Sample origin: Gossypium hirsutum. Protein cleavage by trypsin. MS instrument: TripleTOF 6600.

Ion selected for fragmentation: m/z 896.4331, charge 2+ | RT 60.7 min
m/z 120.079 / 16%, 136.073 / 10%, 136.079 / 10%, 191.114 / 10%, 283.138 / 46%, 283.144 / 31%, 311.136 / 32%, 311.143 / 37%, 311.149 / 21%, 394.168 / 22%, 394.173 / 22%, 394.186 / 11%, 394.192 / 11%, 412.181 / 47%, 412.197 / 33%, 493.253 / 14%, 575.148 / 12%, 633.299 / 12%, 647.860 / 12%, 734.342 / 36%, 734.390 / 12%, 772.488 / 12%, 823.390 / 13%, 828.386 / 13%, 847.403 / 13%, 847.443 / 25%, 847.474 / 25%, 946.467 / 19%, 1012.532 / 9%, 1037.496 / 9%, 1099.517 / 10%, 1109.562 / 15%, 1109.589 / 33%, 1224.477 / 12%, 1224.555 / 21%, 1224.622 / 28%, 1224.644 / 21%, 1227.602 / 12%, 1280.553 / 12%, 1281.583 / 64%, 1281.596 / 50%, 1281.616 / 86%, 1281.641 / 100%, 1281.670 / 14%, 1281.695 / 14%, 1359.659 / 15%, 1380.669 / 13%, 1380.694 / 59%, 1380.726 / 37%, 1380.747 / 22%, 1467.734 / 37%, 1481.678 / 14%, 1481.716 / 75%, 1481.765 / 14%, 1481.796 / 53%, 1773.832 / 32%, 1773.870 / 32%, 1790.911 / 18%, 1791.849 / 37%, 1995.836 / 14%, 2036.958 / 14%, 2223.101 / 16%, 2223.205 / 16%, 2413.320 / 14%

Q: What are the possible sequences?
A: {"FYTVGDYVITEDEIK": "99%"}

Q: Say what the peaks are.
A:
120.08 Imm-F
136.07 Imm-Y
283.14 a(2)
311.14 b(2)
394.17 b(3)-18
412.18 b(3)
493.25 b(4)-18
633.30 y(5)
734.34 y(6)
847.44 y(7)
1109.56 y(9)
1224.62 y(10)
1281.62 y(11)
1380.69 y(12)
1481.72 y(13)
1791.85 precursor

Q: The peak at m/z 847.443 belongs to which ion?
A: What appears at m/z 847.443 is y(7), namely the last 7 residues (ITEDEIK), charge 1+.

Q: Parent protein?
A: PR protein class 10 (LOC107915337, Q9FE19), residues 120 to 134; number of other genes with the same peptide: 7.

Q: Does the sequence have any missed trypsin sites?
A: Zero missed sites.

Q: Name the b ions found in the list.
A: b2 and b3.